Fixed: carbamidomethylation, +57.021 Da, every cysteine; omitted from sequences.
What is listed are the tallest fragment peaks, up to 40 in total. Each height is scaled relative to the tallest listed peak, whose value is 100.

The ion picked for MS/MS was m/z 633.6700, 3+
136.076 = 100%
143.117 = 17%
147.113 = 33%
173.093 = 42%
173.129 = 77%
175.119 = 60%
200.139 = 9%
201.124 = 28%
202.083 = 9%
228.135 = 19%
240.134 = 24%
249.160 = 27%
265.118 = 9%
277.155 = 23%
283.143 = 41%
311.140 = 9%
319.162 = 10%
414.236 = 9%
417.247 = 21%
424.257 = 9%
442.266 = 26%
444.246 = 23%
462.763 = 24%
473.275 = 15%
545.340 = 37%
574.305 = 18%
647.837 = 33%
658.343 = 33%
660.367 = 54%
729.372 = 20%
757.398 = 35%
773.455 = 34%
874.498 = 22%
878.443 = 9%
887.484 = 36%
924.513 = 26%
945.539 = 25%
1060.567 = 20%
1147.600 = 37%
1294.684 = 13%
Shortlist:
1. AEKLYFSDATLDKIER, probability 99%
Mods: none
Formula: C85H135N21O28
Calculated monoisotopic mass: 1897.9785 Da
Source protein: Prolow-density lipoprotein receptor-related protein 1 (LRP1, Q07954)
Residues: 2388-2403
Organism: Homo sapiens
Precursor neutral mass: 1897.988 Da
Order taken from the database: A1-L4, I14-E15
Peak identities: 175.119 (y1) | 417.247 (y3) | 545.340 (y4) | 660.367 (y5) | 773.455 (y6) | 874.498 (y7) | 945.539 (y8) | 473.275 (y8²⁺) | 1060.567 (y9) | 1147.600 (y10) | 574.305 (y10²⁺) | 1294.684 (y11) | 647.837 (y11²⁺) | 729.372 (y12²⁺) | 442.266 (b4) | 424.257 (b4-H2O) | 173.093 (a2) | 249.160 (internal LY-CO) | 277.155 (internal LY) | 283.143 (internal YF-CO) | 311.140 (internal YF) | 136.076 (imm(Y))

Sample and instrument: Source species: Homo sapiens. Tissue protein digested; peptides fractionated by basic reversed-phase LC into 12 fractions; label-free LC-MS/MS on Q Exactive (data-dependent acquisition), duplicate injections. Conditions of this sample: material: lung tissue; clinical group: lung squamous cell carcinoma tumor; method: label-free LC-MS/MS, Q Exactive, basic reversed-phase fractionation; fraction: bRPLC fraction 02. The proteins had been digested by trypsin. Fragmented by HCD.